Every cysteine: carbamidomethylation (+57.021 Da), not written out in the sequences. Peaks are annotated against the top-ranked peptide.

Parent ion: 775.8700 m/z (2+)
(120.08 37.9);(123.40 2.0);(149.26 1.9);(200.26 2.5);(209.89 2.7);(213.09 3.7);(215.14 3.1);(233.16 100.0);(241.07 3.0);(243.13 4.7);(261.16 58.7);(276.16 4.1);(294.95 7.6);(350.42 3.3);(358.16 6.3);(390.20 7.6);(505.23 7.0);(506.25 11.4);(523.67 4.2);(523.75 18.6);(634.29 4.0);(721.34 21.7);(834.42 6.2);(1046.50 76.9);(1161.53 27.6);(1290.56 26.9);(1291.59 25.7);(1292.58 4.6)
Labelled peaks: y2 = 276.16; y4 = 506.25; y6 = 721.34; y7 = 834.42; y9 = 1046.50; y9 2+ = 523.75; y10 = 1161.53; y11 = 1290.56; b2 = 261.16; b3 = 390.20; b4 = 505.23; a2 = 233.16; int N[+0.9840]P = 213.09; int LE-CO = 215.14; int LE = 243.13; int LEN[+0.9840] = 358.16; F immonium = 120.08
Top hit: FLEN[+0.9840]PDLSQTEEK
Estimated confidence: fairly high
Mods: deamidation on N4; Elemental formula: C67H103N15O27; Monoisotopic mass: 1549.7148 Da; Error: +6.9 ppm; Explained intensity: 87%; Bond coverage: 7 of 12; Protein match: Ribosome assembly protein METTL17, mitochondrial (METTL17, Q9H7H0); Position in protein: 117-129; Organism: Homo sapiens

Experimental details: The sample was sourced from Homo sapiens. Proteins were proteolysed with trypsin. Fragmentation type: HCD.